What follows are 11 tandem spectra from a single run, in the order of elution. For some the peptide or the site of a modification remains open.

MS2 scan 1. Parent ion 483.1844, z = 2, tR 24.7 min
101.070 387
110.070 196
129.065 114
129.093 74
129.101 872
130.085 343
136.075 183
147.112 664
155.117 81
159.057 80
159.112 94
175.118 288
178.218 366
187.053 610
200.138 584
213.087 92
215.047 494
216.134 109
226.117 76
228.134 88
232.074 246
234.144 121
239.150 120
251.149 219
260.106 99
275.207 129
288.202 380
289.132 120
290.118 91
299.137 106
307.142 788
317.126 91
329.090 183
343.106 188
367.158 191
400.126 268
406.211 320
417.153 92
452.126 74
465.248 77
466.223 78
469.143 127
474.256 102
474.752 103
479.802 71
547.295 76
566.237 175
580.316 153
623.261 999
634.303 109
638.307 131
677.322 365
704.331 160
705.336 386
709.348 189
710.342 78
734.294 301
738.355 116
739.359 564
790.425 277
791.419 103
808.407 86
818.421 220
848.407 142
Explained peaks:
ion	m/z
y5+	623.261
y1-H2O+	129.101
y2+	307.142
y1+	147.112
y1-NH3+	130.085
y3+	406.211
y6+	734.294
b4+	400.126
b2+	232.074
b3+	343.106
internal Q(-17.03)GC(+57.02)	329.090
y4+	566.237
y2-H2O+	289.132
y2-NH3+	290.118
internal GC(+57.02)V	317.126
Interpretation: C(+57.02)AQ(-17.03)GC(+57.02)VC(+57.02)K (medium, 75%)
Precursor neutral mass: 964.354 Da

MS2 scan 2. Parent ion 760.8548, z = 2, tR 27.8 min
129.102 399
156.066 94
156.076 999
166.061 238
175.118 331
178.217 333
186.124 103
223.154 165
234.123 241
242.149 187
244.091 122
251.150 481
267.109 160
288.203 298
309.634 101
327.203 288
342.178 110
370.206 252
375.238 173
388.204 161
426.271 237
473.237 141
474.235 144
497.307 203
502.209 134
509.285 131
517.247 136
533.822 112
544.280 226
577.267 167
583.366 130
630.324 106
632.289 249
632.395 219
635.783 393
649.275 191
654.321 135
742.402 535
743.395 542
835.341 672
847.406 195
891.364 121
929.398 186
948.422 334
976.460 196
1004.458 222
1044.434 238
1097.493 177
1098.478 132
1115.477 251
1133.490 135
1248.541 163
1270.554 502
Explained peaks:
ion	m/z
y1+	156.076
y10+	1270.554
b2+	251.150
y10++	635.783
b3-H2O+	370.206
y9-H2O+	1115.477
y8+	1004.458
y5+	649.275
a2+	223.154
b10-H2O+	1248.541
b3+	388.204
b4+	517.247
y9+	1133.490
y4+	502.209
y7+	891.364
y3+	342.178
b5+	630.324
Interpretation: IHHELNQFC(+57.02)SVH (high, 99%)
Chemical formula: C66H97N21O19S
Theoretical neutral mass: 1519.6990 Da
Mass error: -2.6 ppm
Precursor neutral mass: 1519.695 Da
Termini: one end was not made by the enzyme
Order taken from the database: I1-H2, N6-Q7, S10-V11

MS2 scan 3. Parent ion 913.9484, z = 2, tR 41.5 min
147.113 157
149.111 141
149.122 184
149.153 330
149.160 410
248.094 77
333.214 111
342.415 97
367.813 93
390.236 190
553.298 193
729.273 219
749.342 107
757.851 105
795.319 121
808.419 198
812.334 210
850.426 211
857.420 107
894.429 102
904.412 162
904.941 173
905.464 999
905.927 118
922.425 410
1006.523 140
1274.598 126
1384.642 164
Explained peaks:
ion	m/z
y9+	905.464
b9+	922.425
y8+	808.419
y5+	553.298
y4+	390.236
parent-H2O++	904.941
y14+	1384.642
b9-H2O+	904.412
y1+	147.113
y10+	1006.523
b13+	1274.598
y3+	333.214
y17++	857.420
a9+	894.429
Interpretation: LSLEGD(-18.01)HSTPPSAYGSVK (low, 60%); alternatively LSLEGDHS(-18.01)TPPSAYGSVK (very low, 25%)
These differ only in where the modification sits.
Precursor neutral mass: 1825.882 Da

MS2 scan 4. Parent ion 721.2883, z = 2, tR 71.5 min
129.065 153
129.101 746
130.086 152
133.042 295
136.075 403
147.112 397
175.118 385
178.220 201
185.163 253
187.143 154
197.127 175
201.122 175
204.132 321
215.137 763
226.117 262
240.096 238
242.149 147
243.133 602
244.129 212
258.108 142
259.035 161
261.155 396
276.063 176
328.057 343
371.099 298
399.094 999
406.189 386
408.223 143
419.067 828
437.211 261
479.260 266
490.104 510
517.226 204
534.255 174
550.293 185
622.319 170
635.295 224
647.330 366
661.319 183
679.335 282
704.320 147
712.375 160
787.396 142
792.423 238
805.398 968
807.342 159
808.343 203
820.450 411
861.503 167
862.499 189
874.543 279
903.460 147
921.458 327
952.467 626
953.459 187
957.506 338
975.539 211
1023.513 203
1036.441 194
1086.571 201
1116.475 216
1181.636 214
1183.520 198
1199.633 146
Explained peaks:
ion	m/z
y8+	805.398
b3+	419.067
y1-H2O+	129.101
y9+	952.467
b4+	490.104
y1+	147.112
y4+	406.189
y6+	647.330
y2+	204.132
immonium C(cam)	133.042
y5-NH3+	517.226
y10+	1023.513
y11+	1183.520
y5+	534.255
b2+	259.035
y1-NH3+	130.086
y8-H2O+	787.396
Interpretation: C(+39.99)DC(+57.02)AFGTLQSDGK (medium, 75%)
Precursor neutral mass: 1440.562 Da

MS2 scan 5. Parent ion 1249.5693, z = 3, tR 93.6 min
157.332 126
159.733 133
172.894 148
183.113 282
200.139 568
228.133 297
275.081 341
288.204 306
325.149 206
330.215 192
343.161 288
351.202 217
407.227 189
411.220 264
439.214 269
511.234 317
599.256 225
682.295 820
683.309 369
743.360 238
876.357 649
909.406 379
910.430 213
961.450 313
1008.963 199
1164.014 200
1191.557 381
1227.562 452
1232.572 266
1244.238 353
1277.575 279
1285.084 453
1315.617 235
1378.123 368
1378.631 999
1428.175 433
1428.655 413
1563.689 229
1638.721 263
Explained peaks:
ion	m/z
y26++ 13C	1378.631
y6+	682.295
b7-NH3+	876.357
a2+	200.139
y24++	1285.084
b26++	1428.175
y26++	1378.123
internal C(+57.02)N	275.081
y4+	511.234
b2+	228.133
b3+	343.161
b4-NH3+	439.214
b5-NH3+	599.256
y3+	351.202
b3-H2O+	325.149
y21++	1164.014
Interpretation: QVDLC(+57.02)NYVSVNGATAHPHIENDGTVYN(-17.03)IGNC(+57.02)FGK (very low, 15%); alternatively QVDLC(+57.02)NYVSVNGATAHPHIEN(-17.03)DGTVYNIGNC(+57.02)FGK (very low, 15%); alternatively QVDLC(+57.02)NYVSVN(-17.03)GATAHPHIENDGTVYNIGNC(+57.02)FGK (very low, 5%)
These differ only in where the modification sits.
Precursor neutral mass: 3745.686 Da

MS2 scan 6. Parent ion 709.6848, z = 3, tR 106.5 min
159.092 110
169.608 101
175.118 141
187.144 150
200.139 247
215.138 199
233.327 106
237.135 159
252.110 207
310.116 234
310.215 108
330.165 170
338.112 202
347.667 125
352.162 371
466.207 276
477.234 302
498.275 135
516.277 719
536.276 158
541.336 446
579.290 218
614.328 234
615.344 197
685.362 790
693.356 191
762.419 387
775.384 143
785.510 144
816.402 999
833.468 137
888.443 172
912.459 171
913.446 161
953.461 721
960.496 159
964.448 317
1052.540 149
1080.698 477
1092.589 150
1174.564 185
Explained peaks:
ion	m/z
y8+	816.402
y7+	685.362
y9+	953.461
b3+	352.162
y9++	477.234
b4+	466.207
y6+	614.328
b5+	579.290
internal HN	252.110
y13++	693.356
y16++	888.443
b8+	912.459
internal VH	237.135
y10+	1052.540
y1+	175.118
Interpretation: DVHNIYGLYVHMATAD(-18.01)GLR (low, 60%); alternatively DVHNIYGLYVHMAT(-18.01)ADGLR (very low, 30%)
These differ only in where the modification sits.
Precursor neutral mass: 2126.033 Da

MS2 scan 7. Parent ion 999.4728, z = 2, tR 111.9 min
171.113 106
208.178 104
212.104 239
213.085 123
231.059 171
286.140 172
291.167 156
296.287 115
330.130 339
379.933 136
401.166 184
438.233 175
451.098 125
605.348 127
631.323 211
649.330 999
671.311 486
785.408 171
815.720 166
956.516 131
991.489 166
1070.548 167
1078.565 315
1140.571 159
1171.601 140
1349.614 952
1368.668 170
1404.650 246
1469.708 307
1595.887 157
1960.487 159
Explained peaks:
ion	m/z
y6+	649.330
b12+	1349.614
b3+	330.130
y13+	1469.708
internal PN	212.104
y6-H2O+	631.323
b4+	401.166
y4+	438.233
internal DVA	286.140
b2+	231.059
y12+	1368.668
y10+	1140.571
y3+	291.167
internal VA	171.113
Interpretation: DDVAQTDLLQIDPNFGSK plus a sodium ion in place of a proton (+21.982 Da), site not determined (fairly high, 90%)
Precursor neutral mass: 1996.931 Da

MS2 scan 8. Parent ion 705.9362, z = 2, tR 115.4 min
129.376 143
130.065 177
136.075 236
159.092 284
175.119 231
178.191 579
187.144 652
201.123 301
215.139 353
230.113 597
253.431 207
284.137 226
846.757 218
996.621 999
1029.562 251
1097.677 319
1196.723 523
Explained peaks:
ion	m/z
y9+	996.621
a2+	187.144
y11+	1196.723
b2+	215.139
y10+	1097.677
internal VT	201.123
y1+	175.119
Interpretation: TIVTPNIVISVVR (fairly high, 90%)
Chemical formula: C64H115N17O18
Theoretical neutral mass: 1409.8606 Da
Mass error: -1.9 ppm
Precursor neutral mass: 1409.858 Da
Termini: one end was not made by the enzyme
Order taken from the database: T1-I2, P5-V12

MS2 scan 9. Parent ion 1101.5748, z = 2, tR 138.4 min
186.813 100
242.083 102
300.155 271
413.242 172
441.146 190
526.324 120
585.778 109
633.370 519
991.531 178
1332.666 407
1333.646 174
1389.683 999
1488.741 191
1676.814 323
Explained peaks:
ion	m/z
y12+	1389.683
y5+	633.370
y11+	1332.666
y15+	1676.814
b3+	300.155
y13+	1488.741
y8+	991.531
b4+	413.242
b5+	526.324
Interpretation: AEVLISTVGPEDC(+57.02)VVPFLTR (fairly high, 90%)
Chemical formula: C98H160N24O31S
Theoretical neutral mass: 2201.1402 Da
Mass error: -2.3 ppm
Precursor neutral mass: 2201.135 Da
Order taken from the database: A1-V3, S6-T7, P10-D12, C13-V15, P16-R20

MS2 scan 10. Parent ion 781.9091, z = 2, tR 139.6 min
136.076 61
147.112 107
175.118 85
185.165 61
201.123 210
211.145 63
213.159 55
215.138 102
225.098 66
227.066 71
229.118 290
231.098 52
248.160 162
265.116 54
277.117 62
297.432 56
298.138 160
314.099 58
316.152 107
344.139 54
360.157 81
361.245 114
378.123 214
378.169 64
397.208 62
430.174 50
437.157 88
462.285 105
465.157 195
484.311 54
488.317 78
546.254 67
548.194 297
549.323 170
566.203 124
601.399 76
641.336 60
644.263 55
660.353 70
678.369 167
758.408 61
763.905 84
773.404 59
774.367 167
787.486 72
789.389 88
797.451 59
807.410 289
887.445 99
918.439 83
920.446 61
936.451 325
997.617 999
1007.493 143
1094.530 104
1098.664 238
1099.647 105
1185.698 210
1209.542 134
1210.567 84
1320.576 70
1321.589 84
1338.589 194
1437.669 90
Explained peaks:
ion	m/z
y8+	997.617
b5-H2O+	548.194
y9+	1098.664
b3+	378.123
y10+	1185.698
b4+	465.157
b5+	566.203
a4+	437.157
y1+	175.118
y4+	488.317
y5+	601.399
y6+	787.486
parent-NH3++	773.404
Interpretation: C(+39.99)PHSTPLWLLLSR (medium, 70%)
Precursor neutral mass: 1561.804 Da

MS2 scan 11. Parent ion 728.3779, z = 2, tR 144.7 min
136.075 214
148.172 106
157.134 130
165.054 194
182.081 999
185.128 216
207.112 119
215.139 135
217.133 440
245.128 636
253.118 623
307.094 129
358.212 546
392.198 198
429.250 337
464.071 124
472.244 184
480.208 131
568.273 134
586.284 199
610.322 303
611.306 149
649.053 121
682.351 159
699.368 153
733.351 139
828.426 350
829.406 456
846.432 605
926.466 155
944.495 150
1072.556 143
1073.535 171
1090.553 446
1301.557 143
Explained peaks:
ion	m/z
y1+	182.081
internal FP	245.128
y2+	253.118
b8+	846.432
internal PFL	358.212
b8-NH3+	829.406
b10+	1090.553
internal FP-CO	217.133
y7+	828.426
internal PFLA	429.250
y5+	610.322
internal LA	185.128
immonium Y	136.075
internal FPF	392.198
b10-NH3+	1073.535
b9-NH3+	926.466
b7+	699.368
b6-NH3+	611.306
b10-H2O+	1072.556
b2+	215.139
internal LA-CO	157.134
Interpretation: LTLDNAAFPFLAY (high, 99%)
Chemical formula: C71H102N14O19
Theoretical neutral mass: 1454.7446 Da
Mass error: -2.3 ppm
Precursor neutral mass: 1454.741 Da
Termini: one end was not made by the enzyme
Order taken from the database: L1-T2, L3-A6, P9-F10

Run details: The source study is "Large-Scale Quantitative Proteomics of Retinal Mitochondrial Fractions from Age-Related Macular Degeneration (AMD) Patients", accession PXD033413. The biological source of the sample is Homo sapiens. Experimental condition: material: retinal pigment epithelium, organelle-enriched fraction; clinical group: no AMD (Minnesota Grading System stage 1). The protein sample was treated with trypsin for digestion. Spectra from Orbitrap Fusion Lumos.